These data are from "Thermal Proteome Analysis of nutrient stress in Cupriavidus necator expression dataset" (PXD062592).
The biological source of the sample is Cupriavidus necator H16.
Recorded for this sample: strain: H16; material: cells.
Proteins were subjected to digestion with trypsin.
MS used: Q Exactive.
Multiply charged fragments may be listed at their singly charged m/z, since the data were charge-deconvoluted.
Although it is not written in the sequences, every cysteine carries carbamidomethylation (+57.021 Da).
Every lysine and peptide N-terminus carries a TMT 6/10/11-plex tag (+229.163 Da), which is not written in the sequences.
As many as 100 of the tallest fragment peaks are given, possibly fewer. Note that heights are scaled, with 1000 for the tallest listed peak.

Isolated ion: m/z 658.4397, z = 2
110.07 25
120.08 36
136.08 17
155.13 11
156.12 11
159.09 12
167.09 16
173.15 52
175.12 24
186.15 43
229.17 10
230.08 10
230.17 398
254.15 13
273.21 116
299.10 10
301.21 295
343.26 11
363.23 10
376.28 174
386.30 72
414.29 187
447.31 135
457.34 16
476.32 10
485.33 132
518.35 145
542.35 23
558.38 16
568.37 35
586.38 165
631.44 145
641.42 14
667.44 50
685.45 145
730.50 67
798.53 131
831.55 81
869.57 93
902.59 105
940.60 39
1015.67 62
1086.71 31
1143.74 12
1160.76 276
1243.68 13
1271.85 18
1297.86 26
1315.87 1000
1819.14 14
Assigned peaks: 230.17 -> tag ion, 273.21 -> a(1), 301.21 -> b(1), 376.28 -> y(1), 386.30 -> a(2), 414.29 -> b(2), 447.31 -> y(2), 457.34 -> a(3), 485.33 -> b(3), 518.35 -> y(3), 558.38 -> a(4), 568.37 -> b(4)-H2O, 586.38 -> b(4), 631.44 -> y(4), 667.44 -> b(5)-H2O, 685.45 -> b(5), 730.50 -> y(5), 798.53 -> b(6), 831.55 -> y(6), 869.57 -> b(7), 902.59 -> y(7), 940.60 -> b(8), 1015.67 -> y(8), 1315.87 -> precursor
Candidates:
- AIATVLAAK (99%)
Elemental formula: C55[13C]8H112N12[15N]2O15
Monoisotopic mass: 1314.8641 Da
Mass error: +0.6 ppm
Share of listed intensity explained: 84%
Bond coverage: 8 of 8
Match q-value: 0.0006
Protein match: Elongation factor Tu (tuf1, Q0K5Z9)
Organism: Cupriavidus necator
Order not shown by the fragments: none